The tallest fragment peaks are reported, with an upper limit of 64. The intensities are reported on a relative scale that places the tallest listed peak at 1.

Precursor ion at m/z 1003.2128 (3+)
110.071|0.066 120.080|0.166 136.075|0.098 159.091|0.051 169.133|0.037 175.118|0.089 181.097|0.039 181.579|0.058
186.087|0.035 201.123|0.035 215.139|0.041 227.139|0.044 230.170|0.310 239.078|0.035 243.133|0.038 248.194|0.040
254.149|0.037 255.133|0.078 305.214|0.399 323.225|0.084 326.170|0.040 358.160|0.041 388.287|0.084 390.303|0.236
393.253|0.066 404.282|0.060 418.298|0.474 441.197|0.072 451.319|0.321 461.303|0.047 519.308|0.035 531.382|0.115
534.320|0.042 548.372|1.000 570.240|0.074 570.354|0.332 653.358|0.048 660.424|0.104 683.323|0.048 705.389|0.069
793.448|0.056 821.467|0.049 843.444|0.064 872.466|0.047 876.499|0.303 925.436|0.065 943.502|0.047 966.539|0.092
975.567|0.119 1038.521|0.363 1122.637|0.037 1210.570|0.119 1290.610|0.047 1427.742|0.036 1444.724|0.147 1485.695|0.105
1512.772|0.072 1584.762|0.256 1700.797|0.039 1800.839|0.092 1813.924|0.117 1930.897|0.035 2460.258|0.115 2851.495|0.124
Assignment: (+304.21)-ILETDVFQGDIQQFLITGDPK(+304.21) + a sodium ion in place of a proton (+21.982 Da) (site open)
Match probability: 0.90
Organism: Mus musculus; Precursor neutral mass: 3006.617 Da
Annotated peaks: 120.080 [immonium F] | 186.087 [internal-QG] | 215.139 [internal-IT] | 243.133 [internal-LE] | 305.214 [intact tag] | 390.303 [a1] | 418.298 [b1] | 451.319 [y1] | 531.382 [b2] | 548.372 [y2] | 660.424 [b3] | 821.467 [y5] | 876.499 [b5] | 943.502 [y14++] | 975.567 [b6] | 1122.637 [b7] | 1444.724 [b10] | 1813.924 [b13] | 2460.258 [b19]

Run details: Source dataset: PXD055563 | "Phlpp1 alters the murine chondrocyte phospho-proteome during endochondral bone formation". The biological material was derived from Mus musculus. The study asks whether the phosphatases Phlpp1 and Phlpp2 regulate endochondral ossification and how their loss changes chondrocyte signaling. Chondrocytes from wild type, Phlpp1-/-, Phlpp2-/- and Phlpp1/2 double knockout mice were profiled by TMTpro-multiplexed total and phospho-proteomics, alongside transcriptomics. Proteolysis was carried out with trypsin. Source instrument: Orbitrap Fusion Lumos.